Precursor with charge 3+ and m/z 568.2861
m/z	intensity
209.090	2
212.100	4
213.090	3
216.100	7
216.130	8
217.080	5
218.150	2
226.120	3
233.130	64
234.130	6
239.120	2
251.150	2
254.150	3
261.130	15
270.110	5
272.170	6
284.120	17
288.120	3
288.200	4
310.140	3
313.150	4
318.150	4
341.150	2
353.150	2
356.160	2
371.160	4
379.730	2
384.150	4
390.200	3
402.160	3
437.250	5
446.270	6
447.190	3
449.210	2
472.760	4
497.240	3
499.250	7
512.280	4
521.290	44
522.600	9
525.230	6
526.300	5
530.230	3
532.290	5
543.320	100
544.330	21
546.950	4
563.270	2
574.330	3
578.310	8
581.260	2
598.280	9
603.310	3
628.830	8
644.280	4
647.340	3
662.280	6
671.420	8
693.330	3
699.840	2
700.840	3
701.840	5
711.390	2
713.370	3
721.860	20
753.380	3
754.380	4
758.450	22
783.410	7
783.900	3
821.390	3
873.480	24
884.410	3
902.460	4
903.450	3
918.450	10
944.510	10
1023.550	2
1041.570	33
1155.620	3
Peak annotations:
y2+ 288.200
y4+ 446.270
y5+ 543.320
y5++ 272.170
y6+ 671.420
y7+ 758.450
y7++ 379.730
y8+ 873.480
y8++ 437.250
y9+ 944.510
y9++ 472.760
y10+ 1041.570
y10++ 521.290
y11+ 1155.620
y11++ 578.310
y12++ 628.830
y14++ 721.860
b2+ 261.130
b3+ 318.150
b4+ 447.190
b6+ 662.280
y5-NH3+ 526.300
y10-H2O+ 1023.550
y10-H2O++ 512.280
b3-CH4SO+ 254.150
b5-H2O+ 530.230
b6-CH4SO+ 598.280
b6-H2O+ 644.280
a2+ 233.130
precursor-CH4SO+++ 546.950
int(TN) 216.100
int(GET-H2O) 270.110
int(GET) 288.120
int(TNP) 313.150
int(GETN) 402.160
int(PADSK) 499.250
Best match: M[+15.9949]LGETNPADSKPGTIR 0.99
Modified residues: oxidation on M1; Chemical formula: C70H119N21O26S; Calculated monoisotopic mass: 1701.8356 Da; Matched intensity: 71%; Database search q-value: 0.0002; Precursor neutral mass: 1701.836 Da; Peptide ends: one end was not made by the enzyme; Residues the ladder does not order: M1-L2, G13-T14, I15-R16

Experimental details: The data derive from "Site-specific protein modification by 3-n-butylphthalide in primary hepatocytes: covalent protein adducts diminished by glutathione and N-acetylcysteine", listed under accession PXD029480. The sample derives from Rattus norvegicus. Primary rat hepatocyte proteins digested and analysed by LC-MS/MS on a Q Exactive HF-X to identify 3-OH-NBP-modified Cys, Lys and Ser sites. The proteins had been digested by trypsin. Acquired on Q Exactive HF-X.